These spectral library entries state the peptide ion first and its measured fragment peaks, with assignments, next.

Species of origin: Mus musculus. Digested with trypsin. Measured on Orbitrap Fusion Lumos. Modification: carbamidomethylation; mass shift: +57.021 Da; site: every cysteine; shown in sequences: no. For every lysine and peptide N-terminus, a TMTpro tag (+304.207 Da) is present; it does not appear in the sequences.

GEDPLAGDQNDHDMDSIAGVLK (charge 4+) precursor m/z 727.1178
```text
110.071;12.83 [H immonium],
120.080;9.50,
136.075;10.35,
175.119;7.82,
230.170;19.68,
253.093;4.31 [int(DH)],
263.139;7.01,
281.178;4.46,
282.705;4.01 [y2(2+)],
305.214;16.31 [tag ion],
321.209;12.77,
323.225;8.94,
326.150;4.59,
334.139;4.49,
388.287;8.03,
391.248;4.92,
417.266;4.60,
418.298;7.15,
420.241;4.50,
429.266;8.95,
451.319;100.00 [y1],
457.261;6.88,
491.278;4.00 [b2],
532.355;21.16,
535.283;7.18,
548.373;16.17,
564.403;61.49 [y2],
590.383;6.61,
606.305;60.30 [b3],
622.350;4.00,
623.359;4.45,
624.356;5.89,
633.344;5.28,
663.471;5.56 [y3],
677.820;4.00,
703.357;25.65 [b4],
703.466;6.34 [y4-NH3],
709.436;12.93,
718.404;4.94,
720.493;19.53 [y4],
750.466;4.52,
791.529;4.77 [y5],
816.441;13.03 [b5],
887.477;10.27 [b6],
937.485;4.53,
1059.525;7.31 [b8],
1296.797;22.51,
1309.507;4.44,
1378.529;6.71,
1416.652;6.08 [b11],
1553.710;5.15 [b12],
1668.738;22.45 [b13],
1737.853;7.17,
1799.781;9.49 [b14],
1896.788;8.45 [b15-H2O],
1914.805;39.68 [b15],
1965.807;7.50,
1973.843;4.99 [a16],
1983.825;62.68 [b16-H2O],
2001.837;42.04 [b16],
2086.931;5.57,
2096.908;7.78 [b17-H2O],
2184.956;4.30,
2242.976;5.72 [b19]
```
Reliability: near certain

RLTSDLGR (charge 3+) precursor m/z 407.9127
```text
110.071;25.71,
112.087;12.04 [R-NH3 immonium],
113.071;4.31,
115.086;11.24,
116.070;10.01,
120.068;3.66,
120.080;7.17,
136.075;7.46,
156.076;7.35,
158.092;26.98 [y1-NH3],
172.108;6.44,
173.092;4.24,
175.119;43.41 [y1],
201.123;3.71,
215.113;18.08 [y2-NH3],
215.126;4.43,
230.170;7.65,
231.161;9.92 [b1(2+)],
232.140;9.50 [y2],
301.186;3.57,
304.113;6.42 [int(TSD)],
304.228;4.89,
305.214;18.62 [tag ion],
322.240;7.45,
323.224;7.92,
328.197;8.99 [y3-NH3],
345.224;100.00 [y3],
376.251;8.37,
403.264;5.40,
406.261;4.93,
416.293;3.47,
417.197;4.48 [int(LTSD)],
442.277;3.79,
444.288;32.35,
447.288;4.48,
451.319;16.02,
460.250;10.91 [y4],
508.341;4.21,
529.377;3.53,
547.282;23.58 [y5],
557.372;7.02 [b2-NH3],
604.303;3.94,
630.318;4.98 [y6-H2O],
648.329;30.64 [y6],
648.396;4.36,
650.401;4.77,
703.354;3.72,
705.359;4.75,
717.372;13.37,
719.378;6.18,
720.378;10.65,
721.382;11.08,
722.384;23.14,
743.403;4.08 [y7-H2O],
747.370;4.05,
748.373;11.56,
761.413;34.94 [y7],
771.397;4.27,
877.504;33.64 [b5],
890.480;3.56,
908.499;4.14,
910.499;4.44,
1048.575;17.41,
1066.602;54.54
```
Reliability: near certain

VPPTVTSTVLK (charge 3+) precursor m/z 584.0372
```text
120.081;7.65,
155.081;35.77,
171.076;7.15,
173.128;4.25 [int(TV-CO)],
175.119;4.52,
201.123;4.72 [int(TV)],
230.170;15.23,
240.170;9.05,
254.113;8.42,
254.150;3.87,
268.165;7.48,
272.124;3.86,
278.151;8.33,
305.214;13.23 [tag ion],
362.236;12.06,
376.288;7.91 [a1],
388.288;7.09,
395.229;4.76 [int(PPTV)],
404.283;88.53 [b1],
430.235;3.95,
450.317;3.85,
451.320;100.00 [y1],
478.266;5.09,
481.309;11.91,
496.276;4.41 [int(PPTVT)],
501.335;12.40 [b2],
504.310;4.75,
509.304;52.93,
550.388;17.93,
564.404;71.29 [y2],
578.329;4.11,
607.409;39.99,
633.352;5.09,
655.409;4.44,
663.472;12.96 [y3],
679.372;19.85,
681.425;44.97 [b4-H2O],
699.435;49.63 [b4],
704.462;91.99,
720.457;14.62,
734.415;5.67,
736.393;6.93,
752.425;14.00,
752.499;6.43,
762.409;9.99,
764.425;5.88,
764.518;5.02 [y4],
780.420;38.67,
780.493;30.52 [b5-H2O],
798.503;24.51 [b5],
815.531;4.25,
831.468;12.78,
840.405;5.51,
851.550;4.20 [y5],
881.540;6.80 [b6-H2O],
899.551;22.11 [b6],
916.484;7.48,
934.493;28.66,
950.562;3.97,
1007.532;11.60,
1011.546;46.34,
1019.582;6.26,
1047.577;6.60,
1069.619;5.05 [b8-H2O]
```
Reliability: near certain

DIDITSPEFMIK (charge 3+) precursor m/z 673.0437
```text
110.071;11.37,
120.080;23.82 [F immonium],
143.081;5.96,
171.076;21.53,
175.119;5.63,
185.092;7.25 [int(SP)],
199.107;16.94 [int(PE-CO)],
227.102;42.77 [int(PE)],
230.113;7.71,
230.170;14.53,
240.097;14.99,
251.121;7.21,
258.108;31.84,
285.135;5.21,
305.214;12.68 [tag ion],
314.134;7.93 [int(SPE)],
325.186;5.75,
328.115;16.97,
346.176;6.62,
374.170;19.85 [int(PEF)],
388.287;6.35,
399.187;6.77,
418.298;10.65,
420.241;18.03 [b1],
427.182;12.93,
451.319;99.51 [y1],
508.341;13.55,
512.271;6.54,
531.382;6.65,
533.324;13.31 [b2],
540.266;10.32,
564.403;61.67 [y2],
579.377;4.53,
582.306;7.90,
602.418;11.27,
636.399;19.07,
647.349;5.41,
648.351;100.00 [b3],
653.350;5.02,
695.443;31.88 [y3],
707.435;9.36,
708.438;13.56,
711.348;11.04,
715.502;10.08,
761.434;37.08 [b4],
784.523;6.92,
791.411;6.30,
842.511;17.97 [y4],
844.471;32.91 [b5-H2O],
848.406;9.62,
854.503;7.18,
855.506;14.76,
862.482;22.96 [b5],
913.492;14.88,
931.503;37.89 [b6-H2O],
949.514;35.33 [b6],
971.552;5.12 [y5],
992.565;15.47,
1002.445;5.62,
1019.470;7.66,
1068.604;7.07 [y6],
1175.608;16.81 [b8],
1488.784;6.14,
1645.908;5.43
```
Reliability: near certain